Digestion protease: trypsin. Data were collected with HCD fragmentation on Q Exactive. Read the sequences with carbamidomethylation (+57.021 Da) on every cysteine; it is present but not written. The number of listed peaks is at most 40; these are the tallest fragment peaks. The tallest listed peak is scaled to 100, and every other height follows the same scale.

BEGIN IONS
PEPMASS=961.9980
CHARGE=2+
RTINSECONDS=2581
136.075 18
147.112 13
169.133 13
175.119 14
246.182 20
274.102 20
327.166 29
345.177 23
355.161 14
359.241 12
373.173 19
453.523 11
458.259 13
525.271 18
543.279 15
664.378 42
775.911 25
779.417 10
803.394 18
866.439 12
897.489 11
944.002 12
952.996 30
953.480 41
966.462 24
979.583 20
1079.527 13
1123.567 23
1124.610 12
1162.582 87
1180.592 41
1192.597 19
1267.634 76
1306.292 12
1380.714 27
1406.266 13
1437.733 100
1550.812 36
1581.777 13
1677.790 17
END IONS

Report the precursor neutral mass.
M = (m/z − 1.00728) × 2 = 1921.981 Da.

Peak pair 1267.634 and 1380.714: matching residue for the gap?
The difference is 113.080, which corresponds to leucine or isoleucine (L/I), residue mass 113.084.

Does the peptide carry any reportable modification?
No.

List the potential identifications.
* ESGVLGLSGGISSDFRDVK - 0.99

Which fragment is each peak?
147.112 is y1 | 246.182 is y2 | 274.102 is b3 | 345.177 is a4 | 355.161 is b4-18 | 373.173 is b4 | 525.271 is b6-18 | 543.279 is b6 | 664.378 is y5 | 775.911 is y15(2+) | 779.417 is y6 | 866.439 is y7 | 897.489 is y18(2+) | 952.996 is prec-18(2+) | 953.480 is y8 | 1123.567 is y10 | 1162.582 is y11-18 | 1180.592 is y11 | 1267.634 is y12 | 1380.714 is y13 | 1437.733 is y14 | 1550.812 is y15 | 1677.790 is b17

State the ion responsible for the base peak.
m/z 1437.733 is y14: the last 14 residues (GLSGGISSDFRDVK), charge 1+.

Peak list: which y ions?
y1, y2, y5, y6, y7, y8, y10, y11, y12, y13, y14, y15 and y18.